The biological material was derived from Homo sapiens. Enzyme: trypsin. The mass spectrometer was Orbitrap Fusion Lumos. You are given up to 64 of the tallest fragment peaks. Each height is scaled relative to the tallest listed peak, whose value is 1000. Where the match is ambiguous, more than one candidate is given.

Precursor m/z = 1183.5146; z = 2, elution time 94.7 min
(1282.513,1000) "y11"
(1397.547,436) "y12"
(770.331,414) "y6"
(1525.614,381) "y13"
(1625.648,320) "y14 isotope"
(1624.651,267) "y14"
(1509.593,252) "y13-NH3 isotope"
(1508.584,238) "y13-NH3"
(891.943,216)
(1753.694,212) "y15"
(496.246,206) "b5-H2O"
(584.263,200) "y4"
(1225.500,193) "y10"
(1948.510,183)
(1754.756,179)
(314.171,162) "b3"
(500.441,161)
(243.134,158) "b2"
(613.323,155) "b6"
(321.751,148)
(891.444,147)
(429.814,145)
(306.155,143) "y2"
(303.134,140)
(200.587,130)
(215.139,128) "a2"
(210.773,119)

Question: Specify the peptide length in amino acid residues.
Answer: Length: 21 residues.

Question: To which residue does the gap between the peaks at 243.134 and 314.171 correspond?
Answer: Observed difference: 71.037. Matching residue: alanine (A). Residue mass: 71.037.

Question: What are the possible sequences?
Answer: ELAAEVEVQDGPNEDGEMFMR
Confidence in the match: 99%
Lower-ranked matches: -

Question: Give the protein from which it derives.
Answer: Cytochrome c1, heme protein, mitochondrial (CYC1, P08574), residues 147 to 167.